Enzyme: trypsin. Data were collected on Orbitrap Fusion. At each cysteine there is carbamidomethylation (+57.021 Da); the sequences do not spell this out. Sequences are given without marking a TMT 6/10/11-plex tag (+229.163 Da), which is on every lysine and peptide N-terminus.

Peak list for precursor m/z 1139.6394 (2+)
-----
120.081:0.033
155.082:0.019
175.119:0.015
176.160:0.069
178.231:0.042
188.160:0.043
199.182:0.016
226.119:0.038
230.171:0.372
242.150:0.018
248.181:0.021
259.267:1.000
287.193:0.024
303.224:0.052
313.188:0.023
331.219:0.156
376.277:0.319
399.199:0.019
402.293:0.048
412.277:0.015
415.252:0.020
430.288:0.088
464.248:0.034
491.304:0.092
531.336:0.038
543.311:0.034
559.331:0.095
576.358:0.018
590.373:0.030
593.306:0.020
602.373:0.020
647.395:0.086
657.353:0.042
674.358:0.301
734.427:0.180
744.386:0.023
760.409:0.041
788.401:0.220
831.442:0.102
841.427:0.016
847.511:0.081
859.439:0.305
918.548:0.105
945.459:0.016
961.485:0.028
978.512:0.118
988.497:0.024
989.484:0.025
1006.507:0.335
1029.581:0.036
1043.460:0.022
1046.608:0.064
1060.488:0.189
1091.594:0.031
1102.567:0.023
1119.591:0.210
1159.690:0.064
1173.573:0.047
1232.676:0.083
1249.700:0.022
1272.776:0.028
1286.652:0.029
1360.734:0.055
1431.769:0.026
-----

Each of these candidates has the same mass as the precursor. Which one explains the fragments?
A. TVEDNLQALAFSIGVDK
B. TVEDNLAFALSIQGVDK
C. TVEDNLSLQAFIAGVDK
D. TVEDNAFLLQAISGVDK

TVEDNAFLLQAISGVDK (D). Number of matched b and y ions: 11 for A, 11 for B, 10 for C and 21 for D.

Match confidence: confident
Peak annotations: 376.277 y1 +K; 491.304 y2 +D; 590.373 y3 +V; 647.395 y4 +G; 734.427 y5 +S; 847.511 y6 +I; 918.548 y7 +A; 1046.608 y8 +Q; 1159.690 y9 +L; 1272.776 y10 +L; 331.219 b1 +T; 430.288 b2 +V; 559.331 b3 +E; 674.358 b4 +D; 788.401 b5 +N; 859.439 b6 +A; 1006.507 b7 +F; 1119.591 b8 +L; 1232.676 b9 +L; 1360.734 b10 +Q; 1431.769 b11 +A; 1029.581 y8-17; 412.277 b2-18; 841.427 b6-18; 988.497 b7-18; 989.484 b7-17; 1102.567 b8-17; 303.224 a1; 402.293 a2; 531.336 a3; 760.409 a5; 831.442 a6; 978.512 a7; 1091.594 a8; 242.150 int LQ; 313.188 int LQA; 120.081 F immonium; 230.171 tag ion